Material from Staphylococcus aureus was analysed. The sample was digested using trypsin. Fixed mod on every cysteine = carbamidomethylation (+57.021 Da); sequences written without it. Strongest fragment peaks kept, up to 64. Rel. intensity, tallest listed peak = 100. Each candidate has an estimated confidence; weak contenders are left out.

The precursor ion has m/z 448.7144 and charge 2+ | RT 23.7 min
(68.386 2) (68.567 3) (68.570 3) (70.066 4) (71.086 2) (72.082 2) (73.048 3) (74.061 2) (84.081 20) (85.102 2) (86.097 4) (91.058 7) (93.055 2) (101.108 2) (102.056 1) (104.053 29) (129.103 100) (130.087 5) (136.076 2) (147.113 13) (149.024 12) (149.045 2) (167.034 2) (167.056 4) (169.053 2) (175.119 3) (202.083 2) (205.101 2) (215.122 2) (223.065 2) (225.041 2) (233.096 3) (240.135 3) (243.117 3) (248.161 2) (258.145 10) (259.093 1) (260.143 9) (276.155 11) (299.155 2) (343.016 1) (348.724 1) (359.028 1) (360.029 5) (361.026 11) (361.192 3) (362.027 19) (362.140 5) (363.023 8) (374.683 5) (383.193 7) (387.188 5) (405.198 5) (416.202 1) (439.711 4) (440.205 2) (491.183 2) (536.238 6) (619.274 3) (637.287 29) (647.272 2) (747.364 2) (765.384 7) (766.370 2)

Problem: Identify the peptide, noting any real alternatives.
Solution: {"MKTMEEK": "99%"}

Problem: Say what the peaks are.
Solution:
y1 147.113
y2 276.155
y3 405.198
y4 536.238
y5 637.287
y6 765.384
y6++ 383.193
b2 260.143
b3 361.192
y1-H2O 129.103
y1-NH3 130.087
y2-H2O 258.145
y3-H2O 387.188
y5-H2O 619.274
y6-H2O 747.364
y6-NH3++ 374.683
b2-NH3 243.117
precursor-H2O++ 439.711
precursor-NH3++ 440.205
TME internal 362.140
TMEE internal 491.183
immonium T 74.061
immonium K-NH3 84.081
immonium K 101.108
immonium E 102.056
immonium M 104.053

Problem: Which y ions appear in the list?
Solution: y1, y2, y3, y4, y5 and y6.

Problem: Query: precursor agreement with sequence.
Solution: The computed m/z is 448.7144; the error is therefore -0.1 ppm.

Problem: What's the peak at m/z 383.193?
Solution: m/z 383.193 is y6++: the last 6 residues (KTMEEK), charge 2+.

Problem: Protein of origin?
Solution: Ribonucleoside-diphosphate reductase (rir1, Q9Z5C8), residues 18 to 24; number of other genes with the same peptide: 6.